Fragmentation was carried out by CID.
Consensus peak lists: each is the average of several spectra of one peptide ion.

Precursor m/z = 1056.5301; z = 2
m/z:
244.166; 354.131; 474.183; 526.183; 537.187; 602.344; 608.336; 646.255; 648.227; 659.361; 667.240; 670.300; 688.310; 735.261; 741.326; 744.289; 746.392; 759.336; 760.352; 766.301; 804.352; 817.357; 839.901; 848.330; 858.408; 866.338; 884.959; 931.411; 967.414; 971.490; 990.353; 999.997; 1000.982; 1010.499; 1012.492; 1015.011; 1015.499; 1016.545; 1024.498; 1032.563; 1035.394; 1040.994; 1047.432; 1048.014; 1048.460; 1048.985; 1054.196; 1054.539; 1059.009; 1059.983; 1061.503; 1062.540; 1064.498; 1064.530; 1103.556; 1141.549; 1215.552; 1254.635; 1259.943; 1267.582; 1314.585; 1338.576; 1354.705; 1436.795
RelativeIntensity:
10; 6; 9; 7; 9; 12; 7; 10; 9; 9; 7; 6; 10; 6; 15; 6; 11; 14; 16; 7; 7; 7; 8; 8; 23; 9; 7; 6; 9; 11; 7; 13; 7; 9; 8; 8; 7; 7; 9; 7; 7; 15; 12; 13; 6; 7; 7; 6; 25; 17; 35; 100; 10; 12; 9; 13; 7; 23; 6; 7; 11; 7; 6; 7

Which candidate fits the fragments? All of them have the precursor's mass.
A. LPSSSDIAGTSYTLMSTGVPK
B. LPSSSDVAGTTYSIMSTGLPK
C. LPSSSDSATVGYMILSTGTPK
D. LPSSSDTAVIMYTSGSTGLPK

(D)

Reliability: 99%
Assigned peaks: [(244.17, "y2"), (474.18, "int PSSSD"), (602.34, "y6"), (659.36, "y7"), (670.30, "b7-H2O"), (688.31, "b7"), (741.33, "b8-H2O"), (746.39, "y8"), (759.34, "b8"), (858.41, "b9"), (971.49, "b10"), (1000.00, "y20^2+"), (1010.50, "y10"), (1048.01, "prec-NH3^2+"), (1141.55, "y11"), (1254.64, "y12")]